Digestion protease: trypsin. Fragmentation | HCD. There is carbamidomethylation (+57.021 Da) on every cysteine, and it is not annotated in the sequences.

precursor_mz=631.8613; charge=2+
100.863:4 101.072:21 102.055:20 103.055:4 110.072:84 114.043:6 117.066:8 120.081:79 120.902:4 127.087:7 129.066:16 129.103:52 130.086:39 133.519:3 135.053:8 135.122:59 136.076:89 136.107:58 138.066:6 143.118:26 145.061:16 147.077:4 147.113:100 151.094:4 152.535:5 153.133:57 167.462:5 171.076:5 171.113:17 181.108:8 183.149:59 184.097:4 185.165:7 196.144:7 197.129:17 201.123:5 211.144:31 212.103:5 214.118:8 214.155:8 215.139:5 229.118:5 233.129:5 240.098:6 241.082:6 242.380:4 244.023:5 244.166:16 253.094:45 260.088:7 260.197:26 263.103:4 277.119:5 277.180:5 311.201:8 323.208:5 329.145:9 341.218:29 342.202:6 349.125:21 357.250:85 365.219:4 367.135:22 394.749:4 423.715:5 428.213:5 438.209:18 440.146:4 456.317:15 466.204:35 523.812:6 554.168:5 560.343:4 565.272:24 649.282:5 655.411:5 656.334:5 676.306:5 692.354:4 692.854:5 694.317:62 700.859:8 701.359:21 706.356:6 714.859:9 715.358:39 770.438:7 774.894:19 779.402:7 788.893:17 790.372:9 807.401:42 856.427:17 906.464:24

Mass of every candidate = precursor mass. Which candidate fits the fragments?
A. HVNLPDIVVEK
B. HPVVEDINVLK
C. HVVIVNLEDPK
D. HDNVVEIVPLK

HDNVVEIVPLK, option D. Compare the matched b and y ions: 1 for A, 2 for B, 3 for C and 11 for D.

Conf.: confident
Identified fragments: y1 at 147.113; y2 at 260.197; y3 at 357.250; y4 at 456.317; b2 at 253.094; b3 at 367.135; b4 at 466.204; b5 at 565.272; b6 at 694.317; b7 at 807.401; b8 at 906.464; y1-H2O at 129.103; y1-NH3 at 130.086; b3-H2O at 349.125; b6-H2O at 676.306; b7-NH3 at 790.372; a4 at 438.209; a7 at 779.402; internal-DNV at 329.145; internal-VEI at 342.202; internal-DNVV at 428.213; immonium E at 102.055; immonium H at 110.072